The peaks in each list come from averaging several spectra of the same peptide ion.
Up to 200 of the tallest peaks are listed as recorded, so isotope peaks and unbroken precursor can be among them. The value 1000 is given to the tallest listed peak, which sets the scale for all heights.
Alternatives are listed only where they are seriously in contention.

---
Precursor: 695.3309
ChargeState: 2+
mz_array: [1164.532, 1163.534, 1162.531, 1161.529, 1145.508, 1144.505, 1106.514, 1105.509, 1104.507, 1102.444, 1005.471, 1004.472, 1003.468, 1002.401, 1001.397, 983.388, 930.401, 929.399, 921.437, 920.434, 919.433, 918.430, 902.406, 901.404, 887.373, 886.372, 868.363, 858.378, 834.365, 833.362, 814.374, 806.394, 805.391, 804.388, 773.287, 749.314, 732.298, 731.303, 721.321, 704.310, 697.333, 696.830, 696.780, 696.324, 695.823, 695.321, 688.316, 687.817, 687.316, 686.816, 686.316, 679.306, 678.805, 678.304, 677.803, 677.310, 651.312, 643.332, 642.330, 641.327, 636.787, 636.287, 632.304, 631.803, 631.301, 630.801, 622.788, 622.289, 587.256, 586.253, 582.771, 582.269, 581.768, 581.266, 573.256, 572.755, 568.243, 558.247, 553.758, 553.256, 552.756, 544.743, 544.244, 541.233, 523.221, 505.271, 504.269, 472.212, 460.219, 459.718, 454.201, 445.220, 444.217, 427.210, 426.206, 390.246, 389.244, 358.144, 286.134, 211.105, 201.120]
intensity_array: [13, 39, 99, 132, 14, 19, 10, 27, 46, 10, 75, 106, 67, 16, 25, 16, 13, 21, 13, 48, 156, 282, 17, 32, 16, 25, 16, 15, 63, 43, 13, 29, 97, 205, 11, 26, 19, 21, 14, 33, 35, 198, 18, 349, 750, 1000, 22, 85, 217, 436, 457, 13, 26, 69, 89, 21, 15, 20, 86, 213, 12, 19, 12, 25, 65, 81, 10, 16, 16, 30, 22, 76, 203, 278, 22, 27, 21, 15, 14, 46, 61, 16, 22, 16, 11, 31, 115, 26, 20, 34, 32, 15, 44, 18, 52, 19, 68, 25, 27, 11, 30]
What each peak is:
  389.244 y3 +TIR
  504.269 y4 +D
  641.327 y5 +H
  804.388 y6 +Y
  918.430 y7 +N
  459.718 y7++
  1104.507 y8 +W
  552.756 y8++
  1161.529 y9 +G
  581.266 y9++
  630.801 y10++ +V
  286.134 b3 +EVG
  472.212 b4 +W
  586.253 b5 +N
  749.314 b6 +Y
  886.372 b7 +H
  1001.397 b8 +D
  1102.444 b9 +T
  901.404 y7-NH3
  544.244 y8-NH3++
  1144.505 y9-NH3
  572.755 y9-NH3++
  622.289 y10-NH3++
  211.105 b2-H2O
  454.201 b4-H2O
  568.243 b5-H2O
  731.303 b6-H2O
  868.363 b7-H2O
  983.388 b8-H2O
  201.120 a2
  444.217 a4
  721.321 a6
  858.378 a7
  686.316 precursor-H2O++
  695.321 precursor++
  358.144 GWN internal
  390.246 y3 iso1
  445.220 a4 iso1
  460.219 y7++ iso1
  505.271 y4 iso1
  544.743 y8-NH3++ iso1
  553.256 y8++ iso1
  553.758 y8++ iso2
  573.256 y9-NH3++ iso1
  581.768 y9++ iso1
  582.269 y9++ iso2
  582.771 y9++ iso3
  587.256 b5 iso1
  622.788 y10-NH3++ iso1
  631.301 y10++ iso1
  631.803 y10++ iso2
  632.304 y10++ iso3
  642.330 y5 iso1
  643.332 y5 iso2
  686.816 precursor-H2O++ iso1
  687.316 precursor-H2O++ iso2
  687.817 precursor-H2O++ iso3
  695.823 precursor++ iso1
  696.324 precursor++ iso2
  696.830 precursor++ iso3
  732.298 b6-H2O iso1
  805.391 y6 iso1
  806.394 y6 iso2
  887.373 b7 iso1
  902.406 y7-NH3 iso1
  919.433 y7 iso1
  920.434 y7 iso2
  921.437 y7 iso3
  1002.401 b8 iso1
  1105.509 y8 iso1
  1106.514 y8 iso2
  1145.508 y9-NH3 iso1
  1162.531 y9 iso1
  1163.534 y9 iso2
  1164.532 y9 iso3
Interpretation: EVGWNYHDTIR [99%]
Modifications: none; Elemental formula: C62H88N18O19; Bonds covered: 9 of 10

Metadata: The sample derives from Zea mays. Dissociation method: CID.